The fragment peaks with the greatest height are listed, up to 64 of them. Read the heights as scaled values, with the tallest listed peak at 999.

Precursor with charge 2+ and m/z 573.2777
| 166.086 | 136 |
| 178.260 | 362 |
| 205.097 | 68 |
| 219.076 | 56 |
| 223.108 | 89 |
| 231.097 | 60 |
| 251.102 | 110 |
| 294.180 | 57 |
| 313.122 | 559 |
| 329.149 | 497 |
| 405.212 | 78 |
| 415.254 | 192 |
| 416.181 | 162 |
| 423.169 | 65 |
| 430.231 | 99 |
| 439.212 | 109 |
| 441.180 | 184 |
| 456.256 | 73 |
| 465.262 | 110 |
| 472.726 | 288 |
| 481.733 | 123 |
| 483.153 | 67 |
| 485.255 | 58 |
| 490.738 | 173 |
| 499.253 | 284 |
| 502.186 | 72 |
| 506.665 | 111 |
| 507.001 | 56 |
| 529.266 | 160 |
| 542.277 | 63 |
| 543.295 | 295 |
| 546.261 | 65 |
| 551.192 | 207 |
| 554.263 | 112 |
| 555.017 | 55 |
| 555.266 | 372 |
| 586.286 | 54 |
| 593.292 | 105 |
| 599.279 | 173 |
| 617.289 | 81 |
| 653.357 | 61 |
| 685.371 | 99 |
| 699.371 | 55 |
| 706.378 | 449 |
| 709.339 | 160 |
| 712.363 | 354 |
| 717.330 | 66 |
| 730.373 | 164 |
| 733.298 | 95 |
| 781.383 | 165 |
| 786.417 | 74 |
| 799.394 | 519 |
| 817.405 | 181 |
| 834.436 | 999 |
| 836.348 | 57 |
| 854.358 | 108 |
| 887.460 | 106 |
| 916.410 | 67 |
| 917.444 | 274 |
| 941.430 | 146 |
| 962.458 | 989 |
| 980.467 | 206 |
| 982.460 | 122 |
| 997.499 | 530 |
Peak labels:
| m/z | ion |
|---|---|
| 962.46 | b8-H2O |
| 799.39 | b7-H2O |
| 329.15 | y2 |
| 712.36 | b6-H2O |
| 980.47 | b8 |
| 817.41 | b7 |
| 490.74 | b8²⁺ |
| 599.28 | b5-H2O |
| 730.37 | b6 |
| 416.18 | y3 |
| 529.27 | y4 |
| 166.09 | y1 |
| 481.73 | b8-H2O²⁺ |
| 887.46 | y7 |
| 685.37 | y5 |
| 617.29 | b5 |
| 786.42 | y6 |
| 231.10 | a2 |
Proposed peptide: EETTRISYF (prob. 0.99)
Elemental formula: C51H76N12O18 | Calculated mass: 1144.5401 Da | Backbone bonds with an ion: 7 of 8 | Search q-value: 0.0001 | Species: Homo sapiens | Neutral mass: 1144.541 Da | Residues the ladder does not order: none

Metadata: Sample from Homo sapiens. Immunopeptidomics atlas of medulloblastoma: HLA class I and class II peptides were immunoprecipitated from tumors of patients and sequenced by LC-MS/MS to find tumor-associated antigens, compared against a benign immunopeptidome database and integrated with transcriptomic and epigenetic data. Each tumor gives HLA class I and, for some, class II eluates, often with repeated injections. Recorded for this sample: material: brain tumor tissue; clinical group: medulloblastoma; extract: HLA class I immunoprecipitation (W6/32). Take into account that no protease digestion was applied to these peptides. Note that the data were acquired on Orbitrap Fusion Lumos with CID fragmentation.